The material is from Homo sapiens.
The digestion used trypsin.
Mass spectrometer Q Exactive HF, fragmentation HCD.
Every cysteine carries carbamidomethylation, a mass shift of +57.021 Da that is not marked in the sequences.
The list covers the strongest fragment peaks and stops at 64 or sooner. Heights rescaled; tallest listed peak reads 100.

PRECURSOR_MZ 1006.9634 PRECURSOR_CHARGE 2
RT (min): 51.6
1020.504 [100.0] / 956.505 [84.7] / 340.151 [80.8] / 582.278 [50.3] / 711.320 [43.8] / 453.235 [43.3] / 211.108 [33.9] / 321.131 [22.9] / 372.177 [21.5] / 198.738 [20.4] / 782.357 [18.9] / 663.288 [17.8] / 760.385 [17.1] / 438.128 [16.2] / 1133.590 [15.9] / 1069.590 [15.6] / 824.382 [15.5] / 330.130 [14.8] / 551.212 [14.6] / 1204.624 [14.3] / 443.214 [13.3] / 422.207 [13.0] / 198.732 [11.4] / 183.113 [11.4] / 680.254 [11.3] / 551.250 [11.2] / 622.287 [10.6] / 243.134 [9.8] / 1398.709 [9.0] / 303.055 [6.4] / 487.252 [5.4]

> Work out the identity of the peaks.
422.207 is y4, 551.250 is y5, 622.287 is y6, 824.382 is y8, 1020.504 is y10, 1133.590 is y11, 1204.624 is y12, 438.128 is b3, 551.212 is b4, 680.254 is b5, 487.252 is y5-CH4SO, 760.385 is y8-CH4SO, 956.505 is y10-CH4SO, 1069.590 is y11-CH4SO, 1398.709 is y14-CH4SO, 211.108 is b2-H3PO4, 340.151 is b3-H3PO4, 453.235 is b4-H3PO4, 582.278 is b5-H3PO4, 711.320 is b6-H3PO4, 782.357 is b7-H3PO4, 243.134 is internal EL, 330.130 is internal EEA, 372.177 is internal ELE, 443.214 is internal LEEA

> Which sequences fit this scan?
[Acetyl]-S[Phospho]VELEEALPVTTAEGM[Oxidation]AK
Probability correct: 99%